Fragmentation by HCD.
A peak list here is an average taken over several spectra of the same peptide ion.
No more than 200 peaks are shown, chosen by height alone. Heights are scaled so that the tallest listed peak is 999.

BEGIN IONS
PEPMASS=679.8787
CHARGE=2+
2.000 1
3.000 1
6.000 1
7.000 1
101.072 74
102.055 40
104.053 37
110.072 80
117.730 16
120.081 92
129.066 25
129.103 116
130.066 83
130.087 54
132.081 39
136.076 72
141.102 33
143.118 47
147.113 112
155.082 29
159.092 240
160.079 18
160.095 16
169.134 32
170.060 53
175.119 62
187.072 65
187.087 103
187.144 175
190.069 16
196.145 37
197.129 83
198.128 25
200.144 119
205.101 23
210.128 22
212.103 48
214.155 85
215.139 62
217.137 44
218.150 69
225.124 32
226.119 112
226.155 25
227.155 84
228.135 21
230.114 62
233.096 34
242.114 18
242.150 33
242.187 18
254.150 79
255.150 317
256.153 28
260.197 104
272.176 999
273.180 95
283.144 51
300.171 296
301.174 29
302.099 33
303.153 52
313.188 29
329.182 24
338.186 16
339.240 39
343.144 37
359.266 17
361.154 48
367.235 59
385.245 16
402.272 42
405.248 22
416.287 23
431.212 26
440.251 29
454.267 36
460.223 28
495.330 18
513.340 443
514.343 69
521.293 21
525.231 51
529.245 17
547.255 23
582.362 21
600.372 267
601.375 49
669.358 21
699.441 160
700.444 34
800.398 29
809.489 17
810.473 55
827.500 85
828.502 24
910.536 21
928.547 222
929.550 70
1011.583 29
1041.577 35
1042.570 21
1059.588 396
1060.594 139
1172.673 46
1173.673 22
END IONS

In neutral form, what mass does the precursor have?
(m/z − 1.00728) × 2 = 1357.743 Da.

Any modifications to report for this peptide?
No.

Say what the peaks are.
147.113: y1 +K, 260.197: y2 +I, 359.266: y3 +V, 416.287: y4 +G, 513.340: y5 +P, 600.372: y6 +S, 699.441: y7 +V, 827.500: y8 +Q, 928.547: y9 +T, 1059.588: y10 +M, 1172.673: y11 +I, 300.171: b2 +WI, 431.212: b3 +M, 129.103: y1-H2O, 130.087: y1-NH3, 242.187: y2-H2O, 582.362: y6-H2O, 809.489: y8-H2O, 810.473: y8-NH3, 405.248: y8-H2O++, 910.536: y9-H2O, 1041.577: y10-H2O, 521.293: y10-H2O++, 272.176: a2, 155.082: int PG, 200.144: int QV-CO, 205.101: int MT-CO, 212.103: int TQ-H2O, 228.135: int QV, 230.114: int TQ, 233.096: int MT, 242.114: int SPG, 254.150: int PGV, 329.182: int TQV, 343.144: int MTQ-H2O, 361.154: int MTQ, 367.235: int PGVI, 460.223: int MTQV, 101.072: immonium Q, 104.053: immonium M, 159.092: immonium W, 160.095: immonium W isotope, 273.180: a2 isotope, 301.174: b2 isotope, 514.343: y5 isotope, 601.375: y6 isotope, 700.444: y7 isotope, 828.502: y8 isotope, 929.550: y9 isotope, 1042.570: y10-H2O isotope, 1060.594: y10 isotope, 1173.673: y11 isotope

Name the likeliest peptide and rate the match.
* WIMTQVSPGVIK, confident, 99%

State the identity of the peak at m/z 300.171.
m/z 300.171, ion b2, the first 2 residues (WI), charge 1+.

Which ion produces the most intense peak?
At m/z 272.176 the ion is a2, which denotes the first 2 residues (WI), charge 1+, minus CO.

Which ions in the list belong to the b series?
b2 and b3.

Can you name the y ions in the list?
y1, y2, y3, y4, y5, y6, y7, y8, y9, y10 and y11.